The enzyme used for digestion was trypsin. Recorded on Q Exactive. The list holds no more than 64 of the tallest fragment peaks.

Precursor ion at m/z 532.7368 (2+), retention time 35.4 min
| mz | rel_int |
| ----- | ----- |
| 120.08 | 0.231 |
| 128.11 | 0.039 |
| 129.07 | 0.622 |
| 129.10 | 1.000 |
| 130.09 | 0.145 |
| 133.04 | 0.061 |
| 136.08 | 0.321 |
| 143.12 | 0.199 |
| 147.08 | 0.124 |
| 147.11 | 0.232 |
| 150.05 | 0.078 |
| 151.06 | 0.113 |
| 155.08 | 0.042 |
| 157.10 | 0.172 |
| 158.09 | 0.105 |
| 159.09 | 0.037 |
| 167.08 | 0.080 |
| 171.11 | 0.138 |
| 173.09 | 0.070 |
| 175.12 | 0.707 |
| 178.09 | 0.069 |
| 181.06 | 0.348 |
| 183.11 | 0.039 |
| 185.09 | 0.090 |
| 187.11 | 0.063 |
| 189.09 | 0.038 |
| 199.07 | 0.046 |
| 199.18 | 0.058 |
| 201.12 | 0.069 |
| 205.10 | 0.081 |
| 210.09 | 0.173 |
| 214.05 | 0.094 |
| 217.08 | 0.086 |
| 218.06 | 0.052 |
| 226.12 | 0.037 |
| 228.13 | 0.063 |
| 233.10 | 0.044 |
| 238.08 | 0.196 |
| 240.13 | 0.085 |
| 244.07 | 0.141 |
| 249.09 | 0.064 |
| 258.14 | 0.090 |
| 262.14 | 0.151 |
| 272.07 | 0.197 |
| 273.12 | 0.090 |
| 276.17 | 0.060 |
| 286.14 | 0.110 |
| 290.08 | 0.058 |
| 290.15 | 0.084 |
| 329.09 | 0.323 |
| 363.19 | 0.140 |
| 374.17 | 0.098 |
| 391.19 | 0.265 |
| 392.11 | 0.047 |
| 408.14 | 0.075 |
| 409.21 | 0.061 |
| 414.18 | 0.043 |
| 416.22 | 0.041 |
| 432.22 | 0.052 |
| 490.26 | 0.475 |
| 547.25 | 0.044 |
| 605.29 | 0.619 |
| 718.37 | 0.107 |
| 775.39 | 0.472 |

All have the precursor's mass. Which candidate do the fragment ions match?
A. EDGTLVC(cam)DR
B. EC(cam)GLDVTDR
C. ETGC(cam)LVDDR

Option B. Matched fragment ions of the b and y series: 2 for A, 8 for B and 2 for C.

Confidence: firm, 99%
Explained peaks:
133.04 → imm(C(cam))
158.09 → y1-NH3
175.12 → y1
272.07 → b2-H2O
273.12 → y2-NH3
286.14 → int. GLD
290.08 → b2
290.15 → y2
329.09 → b3-H2O
374.17 → y3-NH3
391.19 → y3
490.26 → y4
605.29 → y5
718.37 → y6
775.39 → y7